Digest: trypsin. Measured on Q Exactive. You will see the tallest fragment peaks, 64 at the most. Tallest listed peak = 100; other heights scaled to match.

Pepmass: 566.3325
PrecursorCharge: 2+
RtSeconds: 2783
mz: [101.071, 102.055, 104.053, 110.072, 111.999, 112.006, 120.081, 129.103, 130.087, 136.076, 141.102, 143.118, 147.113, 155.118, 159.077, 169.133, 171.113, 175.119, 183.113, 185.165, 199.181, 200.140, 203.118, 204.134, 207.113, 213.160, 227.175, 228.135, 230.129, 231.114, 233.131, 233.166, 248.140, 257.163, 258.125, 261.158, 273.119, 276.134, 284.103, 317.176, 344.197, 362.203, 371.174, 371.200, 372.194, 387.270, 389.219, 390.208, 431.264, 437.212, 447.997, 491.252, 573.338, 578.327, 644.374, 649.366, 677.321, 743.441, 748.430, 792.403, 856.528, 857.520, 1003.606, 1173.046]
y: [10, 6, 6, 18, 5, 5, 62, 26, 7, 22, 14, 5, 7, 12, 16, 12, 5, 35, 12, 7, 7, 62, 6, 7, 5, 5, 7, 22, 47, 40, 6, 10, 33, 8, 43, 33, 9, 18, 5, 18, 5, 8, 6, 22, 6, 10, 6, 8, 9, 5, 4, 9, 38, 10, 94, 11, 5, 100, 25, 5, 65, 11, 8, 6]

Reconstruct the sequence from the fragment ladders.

The uncharged mass of the precursor at m/z 566.3325 (2+) is 1130.650 Da.

y series read C-terminus first; origin at water plus a proton (19.018):
y1 175.119: +156.101 = R
y3 387.270: +212.151 = a gap (could be L/I + V, in either order)
y ion 573.338: +186.068 = a gap (could be W, or A + D, or E + G, in either order)
y ion 644.374: +71.036 = A
y ion 743.441: +99.067 = V
y ion 856.528: +113.087 = L/I
y ion 1003.606: +147.078 = F
Subtract the last y ion from the whole peptide (MH+): 128.05 = Q

b ions read from the N-terminal end; the starting point is a proton (1.007):
b2 276.134: +275.127 = a gap (could be F + Q, or K + M(+15.99), in either order)
b3 389.219: +113.085 = L/I

That gives QFLVA[186.068][212.151]R; these steps do not settle the rest. Mass does not tell L from I, so L stands for either.

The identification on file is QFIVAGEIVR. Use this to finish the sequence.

186.068 Da is GE, whose residues add up to 186.064.
212.151 Da is IV, whose residues add up to 212.152.
The whole peptide comes to 1130.645 Da, against 1130.650 measured.

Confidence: 0.99
Annotated peaks: 175.12 = y1, 387.27 = y3, 573.34 = y5, 644.37 = y6, 743.44 = y7, 856.53 = y8, 1003.61 = y9, 276.13 = b2, 389.22 = b3, 257.16 = y2-NH3, 258.13 = b2-H2O, 372.19 = b3-NH3, 101.07 = a1, 248.14 = a2, 143.12 = int VA-CO, 171.11 = int VA, 185.17 = int IV-CO, 213.16 = int IV, 228.14 = int VAG, 233.17 = int FI-CO, 261.16 = int FI, 431.26 = int FIVA, 102.06 = imm. E, 120.08 = imm. F